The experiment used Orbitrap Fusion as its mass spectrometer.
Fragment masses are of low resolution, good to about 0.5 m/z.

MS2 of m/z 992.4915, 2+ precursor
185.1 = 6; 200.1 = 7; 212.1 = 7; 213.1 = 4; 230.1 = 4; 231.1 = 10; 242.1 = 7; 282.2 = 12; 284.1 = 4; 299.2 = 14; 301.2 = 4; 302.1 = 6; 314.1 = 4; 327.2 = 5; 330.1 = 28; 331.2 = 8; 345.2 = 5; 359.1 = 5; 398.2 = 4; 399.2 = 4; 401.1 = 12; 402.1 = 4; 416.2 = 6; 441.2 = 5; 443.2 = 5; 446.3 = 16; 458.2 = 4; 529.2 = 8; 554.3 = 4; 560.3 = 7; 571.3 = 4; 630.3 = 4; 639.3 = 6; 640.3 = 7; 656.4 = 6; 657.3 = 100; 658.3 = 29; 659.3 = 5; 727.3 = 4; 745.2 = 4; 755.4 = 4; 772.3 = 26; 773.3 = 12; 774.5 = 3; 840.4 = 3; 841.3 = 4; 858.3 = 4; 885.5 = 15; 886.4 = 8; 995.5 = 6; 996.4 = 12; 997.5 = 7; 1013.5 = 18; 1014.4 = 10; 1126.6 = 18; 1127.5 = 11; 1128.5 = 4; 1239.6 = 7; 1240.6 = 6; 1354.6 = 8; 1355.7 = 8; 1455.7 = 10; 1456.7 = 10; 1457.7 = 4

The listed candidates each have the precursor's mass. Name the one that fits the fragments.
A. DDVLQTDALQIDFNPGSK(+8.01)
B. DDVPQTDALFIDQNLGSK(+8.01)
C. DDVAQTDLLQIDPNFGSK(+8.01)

Choose C, DDVAQTDLLQIDPNFGSK(+8.01).

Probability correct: 99%
Labelled peaks: b2 231.1 | y2 242.1 | y3-NH3 282.2 | y3 299.2 | a3 302.1 | b3 330.1 | b4 401.1 | b4 iso1 402.1 | y4 446.3 | b5 529.2 | y5 560.3 | b6 630.3 | y6-H2O 639.3 | y6-NH3 640.3 | y6 657.3 | y6 iso1 658.3 | b7-H2O 727.3 | b7 745.2 | y7-NH3 755.4 | y7 772.3 | y7 iso1 773.3 | b8-H2O 840.4 | b8-NH3 841.3 | b8 858.3 | y8 885.5 | y8 iso1 886.4 | y9-H2O 995.5 | y9-NH3 996.4 | y9-NH3 iso1 997.5 | y9 1013.5 | y9 iso1 1014.4 | y10 1126.6 | y10 iso1 1127.5 | y11 1239.6 | y11 iso1 1240.6 | y12 1354.6 | y12 iso1 1355.7 | y13 1455.7 | y13 iso1 1456.7